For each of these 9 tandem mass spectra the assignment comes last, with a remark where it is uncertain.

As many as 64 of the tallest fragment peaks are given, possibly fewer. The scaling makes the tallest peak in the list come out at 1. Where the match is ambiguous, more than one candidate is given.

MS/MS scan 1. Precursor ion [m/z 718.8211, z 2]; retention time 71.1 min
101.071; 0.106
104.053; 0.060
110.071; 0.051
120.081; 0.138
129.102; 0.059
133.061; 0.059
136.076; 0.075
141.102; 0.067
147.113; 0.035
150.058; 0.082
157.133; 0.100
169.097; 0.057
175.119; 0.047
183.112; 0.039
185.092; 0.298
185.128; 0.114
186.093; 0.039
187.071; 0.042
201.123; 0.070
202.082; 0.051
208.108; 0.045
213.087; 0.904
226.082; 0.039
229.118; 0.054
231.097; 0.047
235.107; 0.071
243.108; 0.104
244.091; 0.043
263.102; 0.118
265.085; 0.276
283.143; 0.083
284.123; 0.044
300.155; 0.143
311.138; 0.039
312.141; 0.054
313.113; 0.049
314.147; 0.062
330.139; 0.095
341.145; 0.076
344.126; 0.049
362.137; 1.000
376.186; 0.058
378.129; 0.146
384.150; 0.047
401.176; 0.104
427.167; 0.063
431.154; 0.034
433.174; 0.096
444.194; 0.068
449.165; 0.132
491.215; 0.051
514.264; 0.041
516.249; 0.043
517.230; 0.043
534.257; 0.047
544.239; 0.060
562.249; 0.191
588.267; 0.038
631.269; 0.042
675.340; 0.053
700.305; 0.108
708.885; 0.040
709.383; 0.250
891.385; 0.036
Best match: IADFDLSNQAPDM [99%]
Share of listed intensity explained: 47%; Precursor neutral mass: 1435.628 Da; Specificity: one end was not made by the enzyme
Annotation: 150.058 y1, 265.085 y2, 362.137 y3, 433.174 y4, 185.128 b2, 300.155 b3, 562.249 b5, 675.340 b6, 344.126 y3-H2O, 544.239 b5-H2O, 157.133 a2, 534.257 a5, 284.123 APD internal, 314.147 NQA internal, 330.139 SNQ internal, 376.186 FDL internal, 378.129 DFD internal, 401.176 SNQA internal, 449.165 ADFD internal, 491.215 DFDL internal, 101.071 Q immonium, 104.053 M immonium, 120.081 F immonium

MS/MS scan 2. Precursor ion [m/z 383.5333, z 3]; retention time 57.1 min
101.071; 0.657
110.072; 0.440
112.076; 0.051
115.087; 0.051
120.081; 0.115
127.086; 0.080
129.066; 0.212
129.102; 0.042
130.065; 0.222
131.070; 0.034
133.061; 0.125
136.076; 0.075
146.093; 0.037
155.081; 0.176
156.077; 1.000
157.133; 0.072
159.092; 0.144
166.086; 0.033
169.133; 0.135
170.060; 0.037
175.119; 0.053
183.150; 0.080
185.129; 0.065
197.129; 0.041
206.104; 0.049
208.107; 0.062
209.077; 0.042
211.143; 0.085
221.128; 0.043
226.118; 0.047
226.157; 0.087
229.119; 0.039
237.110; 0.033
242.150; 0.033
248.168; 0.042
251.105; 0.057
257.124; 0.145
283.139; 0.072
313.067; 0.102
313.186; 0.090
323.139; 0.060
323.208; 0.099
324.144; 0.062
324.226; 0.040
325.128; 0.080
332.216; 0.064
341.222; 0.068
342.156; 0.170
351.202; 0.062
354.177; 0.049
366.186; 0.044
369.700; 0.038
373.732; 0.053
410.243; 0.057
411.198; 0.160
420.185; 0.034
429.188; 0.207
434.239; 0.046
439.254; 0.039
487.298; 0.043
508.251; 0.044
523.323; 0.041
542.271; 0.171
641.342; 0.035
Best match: GAQPGPVLSWH [99%]
Share of listed intensity explained: 61%; Precursor neutral mass: 1147.578 Da; Specificity: one end was not made by the enzyme
Annotation: 156.077 y1, 342.156 y2, 429.188 y3, 542.271 y4, 641.342 y5, 369.700 y6(2+), 129.066 b2, 257.124 b3, 354.177 b4, 411.198 b5, 508.251 b6, 324.144 y2-H2O, 101.071 a2, 127.086 PG-CO internal, 155.081 PG internal, 169.133 PV-CO internal, 197.129 PV internal, 226.118 QP internal, 283.139 QPG internal, 351.202 PGPV internal, 110.072 H immonium, 159.092 W immonium

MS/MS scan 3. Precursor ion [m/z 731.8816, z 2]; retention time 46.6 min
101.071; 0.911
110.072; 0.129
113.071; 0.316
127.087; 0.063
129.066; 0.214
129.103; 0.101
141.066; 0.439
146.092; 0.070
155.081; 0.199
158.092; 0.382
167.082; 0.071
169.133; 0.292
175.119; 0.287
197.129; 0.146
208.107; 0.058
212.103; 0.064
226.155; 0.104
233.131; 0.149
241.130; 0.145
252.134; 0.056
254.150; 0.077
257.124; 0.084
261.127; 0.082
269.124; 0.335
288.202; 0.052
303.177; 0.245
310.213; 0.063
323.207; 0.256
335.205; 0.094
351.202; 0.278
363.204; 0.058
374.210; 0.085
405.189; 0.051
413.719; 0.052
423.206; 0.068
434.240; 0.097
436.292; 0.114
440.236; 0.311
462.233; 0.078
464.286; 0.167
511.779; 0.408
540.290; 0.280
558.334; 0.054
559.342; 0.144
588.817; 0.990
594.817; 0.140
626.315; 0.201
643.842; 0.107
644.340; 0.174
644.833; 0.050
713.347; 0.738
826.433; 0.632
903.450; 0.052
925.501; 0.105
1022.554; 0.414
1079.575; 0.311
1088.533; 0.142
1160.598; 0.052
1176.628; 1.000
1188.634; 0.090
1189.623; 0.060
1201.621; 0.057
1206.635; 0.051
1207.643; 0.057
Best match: GAQPSPVLSWHQR [75%]; or none of these [25%]
Precursor neutral mass: 1461.749 Da
Annotation: 175.119 y1, 303.177 y2, 440.236 y3, 626.315 y4, 713.347 y5, 826.433 y6, 413.719 y6(2+), 925.501 y7, 1022.554 y8, 511.779 y8(2+), 1206.635 y10, 129.066 b2, 257.124 b3, 158.092 y1-NH3, 1188.634 y10-H2O, 594.817 y10-H2O(2+), 101.071 a2, 169.133 PV-CO internal, 197.129 PV internal, 310.213 PVL internal, 110.072 H immonium, 1207.643 y10+i

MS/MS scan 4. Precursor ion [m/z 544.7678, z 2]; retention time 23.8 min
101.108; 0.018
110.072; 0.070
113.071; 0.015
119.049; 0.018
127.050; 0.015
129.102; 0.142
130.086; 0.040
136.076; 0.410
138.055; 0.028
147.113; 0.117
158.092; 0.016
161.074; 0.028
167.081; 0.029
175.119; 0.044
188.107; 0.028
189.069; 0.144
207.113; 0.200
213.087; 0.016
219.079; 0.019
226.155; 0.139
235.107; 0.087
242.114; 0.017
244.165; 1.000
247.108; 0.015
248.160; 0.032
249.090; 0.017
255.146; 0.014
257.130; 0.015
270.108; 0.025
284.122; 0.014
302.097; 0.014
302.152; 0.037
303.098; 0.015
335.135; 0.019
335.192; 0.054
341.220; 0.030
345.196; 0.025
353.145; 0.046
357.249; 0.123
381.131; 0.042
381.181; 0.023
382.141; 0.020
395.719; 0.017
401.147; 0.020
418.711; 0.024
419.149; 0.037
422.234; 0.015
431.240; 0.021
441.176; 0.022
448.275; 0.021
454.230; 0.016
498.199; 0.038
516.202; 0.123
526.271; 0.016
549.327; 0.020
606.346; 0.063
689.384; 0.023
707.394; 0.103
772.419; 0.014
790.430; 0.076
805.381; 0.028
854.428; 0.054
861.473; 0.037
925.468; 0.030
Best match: YAM(+15.99)TGTLSTK [99%]
Share of listed intensity explained: 40%; Precursor neutral mass: 1087.521 Da; Specificity: one end was not made by the enzyme
Annotation: 147.113 y1, 248.160 y2, 335.192 y3, 448.275 y4, 549.327 y5, 606.346 y6, 707.394 y7, 854.428 y8, 925.468 y9, 235.107 b2, 382.141 b3, 129.102 y1-H2O, 130.086 y1-NH3, 689.384 y7-H2O, 345.196 y7-H2O(2+), 790.430 y8-CH4SO, 418.711 y8-H2O(2+), 861.473 y9-CH4SO, 454.230 y9-H2O(2+), 207.113 a2, 101.108 K immonium, 136.076 Y immonium

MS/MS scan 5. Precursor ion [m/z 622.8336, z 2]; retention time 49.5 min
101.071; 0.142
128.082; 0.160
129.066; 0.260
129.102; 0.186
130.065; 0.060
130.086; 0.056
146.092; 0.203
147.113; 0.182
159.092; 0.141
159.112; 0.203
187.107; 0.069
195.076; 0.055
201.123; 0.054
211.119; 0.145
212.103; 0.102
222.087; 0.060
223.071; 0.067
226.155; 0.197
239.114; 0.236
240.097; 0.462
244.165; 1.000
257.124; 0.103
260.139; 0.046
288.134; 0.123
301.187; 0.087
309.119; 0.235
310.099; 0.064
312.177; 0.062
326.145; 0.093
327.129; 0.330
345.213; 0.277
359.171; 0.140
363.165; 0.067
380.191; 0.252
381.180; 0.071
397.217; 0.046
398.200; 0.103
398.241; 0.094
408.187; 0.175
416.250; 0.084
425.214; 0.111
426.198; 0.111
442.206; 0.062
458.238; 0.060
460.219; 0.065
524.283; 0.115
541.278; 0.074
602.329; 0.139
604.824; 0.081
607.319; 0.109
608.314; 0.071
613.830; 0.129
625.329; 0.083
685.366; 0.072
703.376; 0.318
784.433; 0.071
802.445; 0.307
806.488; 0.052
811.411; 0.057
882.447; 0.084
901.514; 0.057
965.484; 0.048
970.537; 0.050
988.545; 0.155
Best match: QQSVVTWATPK [99%]
Share of listed intensity explained: 69%; Precursor neutral mass: 1243.653 Da; Specificity: one end was not made by the enzyme
Annotation: 147.113 y1, 244.165 y2, 345.213 y3, 416.250 y4, 602.329 y5, 703.376 y6, 802.445 y7, 901.514 y8, 988.545 y9, 257.124 b2, 129.102 y1-H2O, 130.086 y1-NH3, 226.155 y2-H2O, 398.241 y4-H2O, 685.366 y6-H2O, 784.433 y7-H2O, 970.537 y9-H2O, 239.114 b2-H2O, 240.097 b2-NH3, 326.145 b3-H2O, 327.129 b3-NH3, 425.214 b4-H2O, 426.198 b4-NH3, 524.283 b5-H2O, 625.329 b6-H2O, 811.411 b7-H2O, 882.447 b8-H2O, 101.071 a1, 613.830 prec-H2O(2+), 159.112 SV-CO internal, 187.107 SV internal, 201.123 VT internal, 260.139 TW-CO internal, 288.134 TW internal, 359.171 TWA internal, 458.238 VTWA internal, 460.219 TWAT internal, 159.092 W immonium

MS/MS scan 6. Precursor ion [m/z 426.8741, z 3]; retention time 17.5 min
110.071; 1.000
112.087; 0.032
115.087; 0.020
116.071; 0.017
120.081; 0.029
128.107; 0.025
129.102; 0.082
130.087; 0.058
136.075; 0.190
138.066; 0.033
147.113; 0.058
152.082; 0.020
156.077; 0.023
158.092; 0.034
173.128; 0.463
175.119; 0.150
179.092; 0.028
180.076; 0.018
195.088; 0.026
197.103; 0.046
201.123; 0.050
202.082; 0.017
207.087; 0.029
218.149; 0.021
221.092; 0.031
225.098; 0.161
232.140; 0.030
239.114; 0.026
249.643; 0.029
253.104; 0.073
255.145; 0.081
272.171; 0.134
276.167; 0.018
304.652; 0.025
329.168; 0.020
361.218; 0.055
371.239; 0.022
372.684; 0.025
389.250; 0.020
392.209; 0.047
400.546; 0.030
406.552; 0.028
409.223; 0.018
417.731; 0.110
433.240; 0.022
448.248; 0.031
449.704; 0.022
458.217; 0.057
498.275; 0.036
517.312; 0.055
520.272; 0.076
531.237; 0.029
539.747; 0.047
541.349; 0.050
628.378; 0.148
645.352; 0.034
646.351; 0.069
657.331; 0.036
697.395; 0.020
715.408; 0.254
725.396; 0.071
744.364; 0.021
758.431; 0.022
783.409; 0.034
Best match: SLYGNSHSAGSAK [95%]
Share of listed intensity explained: 56%; Precursor neutral mass: 1277.600 Da; Specificity: one end was not made by the enzyme
Annotation: 147.113 y1, 218.149 y2, 433.240 y5, 520.272 y6, 657.331 y7, 329.168 y7(2+), 744.364 y8, 372.684 y8(2+), 458.217 y10(2+), 539.747 y11(2+), 201.123 b2, 531.237 b11(2+), 129.102 y1-H2O, 130.087 y1-NH3, 449.704 y10-NH3(2+), 173.128 a2, 197.103 SH-CO internal, 202.082 NS internal, 207.087 SH-H2O internal, 221.092 YG internal, 225.098 SH internal, 110.071 H immonium, 136.075 Y immonium

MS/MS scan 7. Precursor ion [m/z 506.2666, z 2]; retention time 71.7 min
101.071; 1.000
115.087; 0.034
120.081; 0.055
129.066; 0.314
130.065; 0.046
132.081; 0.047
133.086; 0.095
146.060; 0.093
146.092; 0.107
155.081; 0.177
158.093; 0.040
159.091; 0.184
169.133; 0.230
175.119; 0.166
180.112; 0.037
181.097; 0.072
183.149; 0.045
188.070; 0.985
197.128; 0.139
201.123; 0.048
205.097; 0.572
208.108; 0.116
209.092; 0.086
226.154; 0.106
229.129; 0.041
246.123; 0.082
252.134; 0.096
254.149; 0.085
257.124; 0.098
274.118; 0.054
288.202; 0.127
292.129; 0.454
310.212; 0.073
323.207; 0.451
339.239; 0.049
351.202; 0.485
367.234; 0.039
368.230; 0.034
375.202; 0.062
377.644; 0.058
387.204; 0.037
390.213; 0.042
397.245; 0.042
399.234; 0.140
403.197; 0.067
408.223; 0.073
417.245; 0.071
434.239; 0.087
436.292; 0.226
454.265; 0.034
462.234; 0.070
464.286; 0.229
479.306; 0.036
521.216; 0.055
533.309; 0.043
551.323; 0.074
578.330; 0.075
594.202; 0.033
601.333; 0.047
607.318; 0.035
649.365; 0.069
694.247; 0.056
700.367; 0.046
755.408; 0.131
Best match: GAQPGPVLSW [99%]
Share of listed intensity explained: 45%; Precursor neutral mass: 1010.519 Da; Specificity: one end was not made by the enzyme
Annotation: 205.097 y1, 292.129 y2, 601.333 y5, 755.408 y7, 129.066 b2, 257.124 b3, 607.318 b7, 274.118 y2-H2O, 387.204 y3-H2O, 101.071 a2, 229.129 a3, 252.134 PGP internal, 254.149 GPV internal, 310.212 PVL internal, 351.202 PGPV internal, 367.234 GPVL internal, 397.245 PVLS internal, 464.286 PGPVL internal, 159.091 W immonium

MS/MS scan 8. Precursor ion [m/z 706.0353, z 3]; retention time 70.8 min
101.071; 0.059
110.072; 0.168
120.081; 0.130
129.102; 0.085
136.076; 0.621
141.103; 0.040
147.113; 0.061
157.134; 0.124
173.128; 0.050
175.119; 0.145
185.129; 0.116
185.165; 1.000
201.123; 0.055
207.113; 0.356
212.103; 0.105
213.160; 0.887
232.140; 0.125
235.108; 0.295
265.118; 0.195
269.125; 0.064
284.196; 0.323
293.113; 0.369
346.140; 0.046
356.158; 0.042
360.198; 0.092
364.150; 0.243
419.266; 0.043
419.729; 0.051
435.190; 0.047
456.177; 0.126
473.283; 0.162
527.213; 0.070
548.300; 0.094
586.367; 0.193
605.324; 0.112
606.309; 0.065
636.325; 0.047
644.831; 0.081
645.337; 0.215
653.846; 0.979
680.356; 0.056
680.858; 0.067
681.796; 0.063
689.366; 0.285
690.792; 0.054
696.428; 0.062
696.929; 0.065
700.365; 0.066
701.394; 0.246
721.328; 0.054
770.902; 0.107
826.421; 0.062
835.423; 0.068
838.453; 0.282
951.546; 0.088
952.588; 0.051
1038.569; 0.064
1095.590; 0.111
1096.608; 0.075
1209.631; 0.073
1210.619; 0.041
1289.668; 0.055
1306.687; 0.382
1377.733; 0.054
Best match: VLAYEYAPNGSLHDILQGR [75%]; or none of these [25%]
Precursor neutral mass: 2115.084 Da
Annotation: 175.119 y1, 232.140 y2, 360.198 y3, 473.283 y4, 586.367 y5, 701.394 y6, 838.453 y7, 419.729 y7(2+), 951.546 y8, 1038.569 y9, 1095.590 y10, 548.300 y10(2+), 1209.631 y11, 605.324 y11(2+), 1306.687 y12, 653.846 y12(2+), 1377.733 y13, 689.366 y13(2+), 770.902 y14(2+), 835.423 y15(2+), 213.160 b2, 284.196 b3, 1289.668 y12-NH3, 645.337 y12-NH3(2+), 680.356 y13-H2O(2+), 680.858 y13-NH3(2+), 185.165 a2, 157.134 LA-CO internal, 173.128 SL-CO internal, 185.129 LA internal, 201.123 SL internal, 207.113 AY-CO internal, 212.103 PN internal, 235.108 AY internal, 265.118 YE-CO internal, 269.125 PNG internal, 293.113 YE internal, 346.140 AYE-H2O internal, 356.158 PNGS internal, 364.150 AYE internal, 456.177 YEY internal, 527.213 AYEY internal, 101.071 Q immonium, 110.072 H immonium, 136.076 Y immonium

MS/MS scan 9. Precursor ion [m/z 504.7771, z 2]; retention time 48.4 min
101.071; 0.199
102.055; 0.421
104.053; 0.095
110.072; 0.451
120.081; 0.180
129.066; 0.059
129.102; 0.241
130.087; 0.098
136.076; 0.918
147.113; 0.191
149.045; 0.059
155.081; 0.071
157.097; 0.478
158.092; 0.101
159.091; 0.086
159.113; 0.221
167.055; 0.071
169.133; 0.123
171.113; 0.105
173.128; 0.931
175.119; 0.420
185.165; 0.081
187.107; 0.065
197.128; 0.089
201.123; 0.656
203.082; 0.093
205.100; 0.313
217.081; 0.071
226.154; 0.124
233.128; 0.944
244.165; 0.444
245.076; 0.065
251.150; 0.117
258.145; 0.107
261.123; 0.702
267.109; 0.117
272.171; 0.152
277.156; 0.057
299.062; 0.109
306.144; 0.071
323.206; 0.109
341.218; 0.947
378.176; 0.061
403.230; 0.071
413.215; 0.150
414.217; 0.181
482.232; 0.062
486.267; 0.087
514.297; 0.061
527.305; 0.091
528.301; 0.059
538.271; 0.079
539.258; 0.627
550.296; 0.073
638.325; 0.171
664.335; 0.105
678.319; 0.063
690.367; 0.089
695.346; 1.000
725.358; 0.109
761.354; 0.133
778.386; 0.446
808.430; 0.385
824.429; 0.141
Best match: SLIGVGSYGR [75%]; or none of these [25%]
Precursor neutral mass: 1007.540 Da
Annotation: 175.119 y1, 482.232 y4, 539.258 y5, 638.325 y6, 695.346 y7, 808.430 y8, 201.123 b2, 158.092 y1-NH3, 378.176 y3-NH3, 261.123 y5-H2O(2+), 678.319 y7-NH3, 173.128 a2, 129.102 GV-CO internal, 157.097 GV internal, 171.113 IG internal, 136.076 Y immonium

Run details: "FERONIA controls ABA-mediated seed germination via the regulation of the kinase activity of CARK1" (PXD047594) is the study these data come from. This one is from Arabidopsis thaliana. Recorded for this sample: material: immunoprecipitated protein; extract: immunoprecipitation, tryptic digest. Proteins were digested with trypsin. Tandem mass spectra were obtained on Q Exactive HF by means of HCD fragmentation.